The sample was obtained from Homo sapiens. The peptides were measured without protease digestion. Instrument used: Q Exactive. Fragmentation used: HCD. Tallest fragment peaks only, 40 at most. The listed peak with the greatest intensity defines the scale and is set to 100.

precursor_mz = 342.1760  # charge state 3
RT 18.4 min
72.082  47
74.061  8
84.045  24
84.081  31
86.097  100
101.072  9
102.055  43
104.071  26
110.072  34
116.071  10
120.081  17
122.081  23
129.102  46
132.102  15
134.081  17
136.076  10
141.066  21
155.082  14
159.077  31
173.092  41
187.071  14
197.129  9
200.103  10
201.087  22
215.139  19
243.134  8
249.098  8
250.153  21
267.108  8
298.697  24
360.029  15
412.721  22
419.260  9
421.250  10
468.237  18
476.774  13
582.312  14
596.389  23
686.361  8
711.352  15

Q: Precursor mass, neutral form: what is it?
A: Using (m/z − 1.00728) × 3, the mass is 1023.506 Da.

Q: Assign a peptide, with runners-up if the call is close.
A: AELEARHQA
Assignment confidence: near certain, 99%
Runners-up: none found

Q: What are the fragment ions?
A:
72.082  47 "?"
74.061  8 "?"
84.045  24 "E-H2O immonium"
84.081  31 "?"
86.097  100 "L/I immonium"
101.072  9 "Q immonium"
102.055  43 "E immonium"
104.071  26 "?"
110.072  34 "H immonium"
116.071  10 "?"
120.081  17 "?"
122.081  23 "?"
129.102  46 "?"
132.102  15 "?"
134.081  17 "?"
136.076  10 "?"
141.066  21 "?"
155.082  14 "?"
159.077  31 "?"
173.092  41 "a2"
187.071  14 "?"
197.129  9 "?"
200.103  10 "y2-H2O"
201.087  22 "b2"
215.139  19 "?"
243.134  8 "?"
249.098  8 "?"
250.153  21 "?"
267.108  8 "?"
298.697  24 "?"
360.029  15 "?"
412.721  22 "y7^2+"
419.260  9 "?"
421.250  10 "?"
468.237  18 "b8^2+"
476.774  13 "?"
582.312  14 "y5"
596.389  23 "?"
686.361  8 "?"
711.352  15 "y6"

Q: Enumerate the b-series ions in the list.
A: b2 and b8.